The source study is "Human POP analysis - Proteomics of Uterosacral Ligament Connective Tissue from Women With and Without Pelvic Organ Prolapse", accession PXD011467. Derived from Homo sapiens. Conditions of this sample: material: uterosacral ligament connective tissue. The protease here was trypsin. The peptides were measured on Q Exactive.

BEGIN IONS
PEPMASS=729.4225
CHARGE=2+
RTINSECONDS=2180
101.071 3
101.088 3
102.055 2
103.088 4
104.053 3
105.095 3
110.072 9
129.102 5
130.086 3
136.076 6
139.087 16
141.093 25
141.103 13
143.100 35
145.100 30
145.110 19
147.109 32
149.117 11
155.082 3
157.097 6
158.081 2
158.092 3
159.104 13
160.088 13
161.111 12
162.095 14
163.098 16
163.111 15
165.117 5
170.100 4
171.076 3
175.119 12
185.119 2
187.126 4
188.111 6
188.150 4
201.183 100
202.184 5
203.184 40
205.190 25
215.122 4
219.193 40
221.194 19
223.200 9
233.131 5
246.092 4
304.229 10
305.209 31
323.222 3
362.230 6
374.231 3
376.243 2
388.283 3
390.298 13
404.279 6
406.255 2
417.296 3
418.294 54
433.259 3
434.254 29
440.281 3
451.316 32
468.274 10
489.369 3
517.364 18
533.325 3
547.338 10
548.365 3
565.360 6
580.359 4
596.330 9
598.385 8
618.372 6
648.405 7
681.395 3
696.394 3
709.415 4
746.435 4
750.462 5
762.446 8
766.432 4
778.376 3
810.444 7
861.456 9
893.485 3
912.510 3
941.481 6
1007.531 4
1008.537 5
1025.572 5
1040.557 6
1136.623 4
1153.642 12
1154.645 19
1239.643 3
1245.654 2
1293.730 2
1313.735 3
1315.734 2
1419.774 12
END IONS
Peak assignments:
- y1 +K[iTRAQ8plex], 451.316
- y2 +N, 565.360
- y3 +M, 696.394
- y4 +N, 810.444
- y5 +M, 941.481
- y6 +V, 1040.557
- b1 +[iTRAQ8plex]-I, 418.294
- b2 +V, 517.364
- b3 +M, 648.405
- b4 +N, 762.446
- b5 +M, 893.485
- b6 +N, 1007.531
- a1, 390.298
- a2, 489.369
- M immonium, 104.053
- intact tag, 305.209
- b6 13C, 1008.537
Suggested sequence: [iTRAQ8plex]-IVMNMNK[iTRAQ8plex] (0.99)
Mods: an iTRAQ 8-plex tag on the N-terminus and an iTRAQ 8-plex tag on K7
Monoisotopic mass: 1456.8356 Da
Precursor error: -3.5 ppm
Backbone bonds with an ion: 6 of 6
From protein: Very-long-chain 3-oxoacyl-CoA reductase (HSD17B12, Q53GQ0)
Residues: 293-299
Protein's organism: Homo sapiens
Observed mass: 1456.830 Da